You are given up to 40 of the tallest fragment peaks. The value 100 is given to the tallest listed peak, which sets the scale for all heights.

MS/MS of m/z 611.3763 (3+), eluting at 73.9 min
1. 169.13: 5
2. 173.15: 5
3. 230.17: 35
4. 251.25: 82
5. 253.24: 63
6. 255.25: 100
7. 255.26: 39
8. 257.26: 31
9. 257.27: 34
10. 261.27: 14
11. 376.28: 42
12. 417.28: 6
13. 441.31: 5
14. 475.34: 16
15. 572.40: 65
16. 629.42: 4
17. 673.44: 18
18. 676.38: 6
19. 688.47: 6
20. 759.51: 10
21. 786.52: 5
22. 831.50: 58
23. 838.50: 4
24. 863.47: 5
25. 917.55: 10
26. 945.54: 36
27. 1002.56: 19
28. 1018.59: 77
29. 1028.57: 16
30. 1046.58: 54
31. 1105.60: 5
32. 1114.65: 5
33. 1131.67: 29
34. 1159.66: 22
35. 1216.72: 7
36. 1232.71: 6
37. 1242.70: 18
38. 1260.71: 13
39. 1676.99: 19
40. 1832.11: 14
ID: (+229.16)-K(+229.16)EDNTLTPVK(+229.16)
Confidence: 0.99
Alternative assignments: -
Mods: a TMT 6/10/11-plex tag on the N-terminus, a TMT 6/10/11-plex tag on K1 and a TMT 6/10/11-plex tag on K10; Molecular formula: C73[13C]12H145N16[15N]3O24; Calculated monoisotopic mass: 1831.1023 Da; Matched intensity: 50%; Bonds covered: 7 of 9; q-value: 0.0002; Protein: Paraoxonase (A0A3Q2CMZ6); Location: 250-259; Organism: Cyprinodon variegatus; Order taken from the database: K1-D3
Assigned peaks: 230.17 [whole tag], 376.28 [y1], 475.34 [y2], 572.40 [y3], 673.44 [y4], 688.47 [a2], 786.52 [y5], 831.50 [b3], 917.55 [a4], 945.54 [b4], 1018.59 [a5], 1046.58 [b5], 1131.67 [a6], 1159.66 [b6], 1242.70 [b7-H2O], 1832.11 [prec]

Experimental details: This sample is of Cyprinodon variegatus origin. Sample conditions: run type: fraction series; material: liver; sex: male; TMT mix: 5 ethinyl estradiol 100 ng/L pools and 5 solvent control (DMSO) pools; time: 7 days exposure. The digest was prepared with trypsin. Instrument | LTQ Orbitrap Elite.